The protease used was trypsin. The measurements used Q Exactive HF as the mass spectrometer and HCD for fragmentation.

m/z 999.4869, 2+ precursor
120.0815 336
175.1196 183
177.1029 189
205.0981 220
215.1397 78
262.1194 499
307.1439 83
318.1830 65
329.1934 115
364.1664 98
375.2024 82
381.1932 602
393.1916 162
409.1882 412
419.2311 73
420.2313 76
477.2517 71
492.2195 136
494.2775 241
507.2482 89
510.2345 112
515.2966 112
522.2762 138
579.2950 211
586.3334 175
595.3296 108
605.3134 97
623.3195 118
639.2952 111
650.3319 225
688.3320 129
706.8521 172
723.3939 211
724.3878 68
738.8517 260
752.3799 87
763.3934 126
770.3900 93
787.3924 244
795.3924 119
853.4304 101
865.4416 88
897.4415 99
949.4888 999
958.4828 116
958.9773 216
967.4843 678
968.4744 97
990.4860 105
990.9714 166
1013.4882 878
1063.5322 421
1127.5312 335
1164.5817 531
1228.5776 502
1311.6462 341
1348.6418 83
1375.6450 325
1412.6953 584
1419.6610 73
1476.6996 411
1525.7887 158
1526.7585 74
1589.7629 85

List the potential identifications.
{"GFGFITFTNPEHASVAM[Oxidation]R": "99%"}

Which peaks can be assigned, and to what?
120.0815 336 immonium F
175.1196 183 y1
177.1029 189 a2
205.0981 220 b2
215.1397 78 internal IT
262.1194 499 b3
307.1439 83 ?
318.1830 65 internal GFI
329.1934 115 y3-CH4SO
364.1664 98 ?
375.2024 82 ?
381.1932 602 a4
393.1916 162 y3
409.1882 412 b4
419.2311 73 internal GFIT
420.2313 76 ?
477.2517 71 ?
492.2195 136 ?
494.2775 241 a5
507.2482 89 y9++
510.2345 112 ?
515.2966 112 y5-CH4SO
522.2762 138 b5
579.2950 211 y5
586.3334 175 y6-CH4SO
595.3296 108 a6
605.3134 97 b6-H2O
623.3195 118 b6
639.2952 111 ?
650.3319 225 y6
688.3320 129 y12++
706.8521 172 y13-CH4SO++
723.3939 211 y7-CH4SO
724.3878 68 ?
738.8517 260 y13++
752.3799 87 b7-H2O
763.3934 126 y14-CH4SO++
770.3900 93 b7
787.3924 244 y7
795.3924 119 y14++
853.4304 101 b8-H2O
865.4416 88 y16-CH4SO++
897.4415 99 y16++
949.4888 999 y9-CH4SO
958.4828 116 ?
958.9773 216 ?
967.4843 678 precursor-CH4SO++
968.4744 97 ?
990.4860 105 precursor-H2O++
990.9714 166 precursor-NH3++
1013.4882 878 y9
1063.5322 421 y10-CH4SO
1127.5312 335 y10
1164.5817 531 y11-CH4SO
1228.5776 502 y11
1311.6462 341 y12-CH4SO
1348.6418 83 b12
1375.6450 325 y12
1412.6953 584 y13-CH4SO
1419.6610 73 ?
1476.6996 411 y13
1525.7887 158 y14-CH4SO
1526.7585 74 ?
1589.7629 85 ?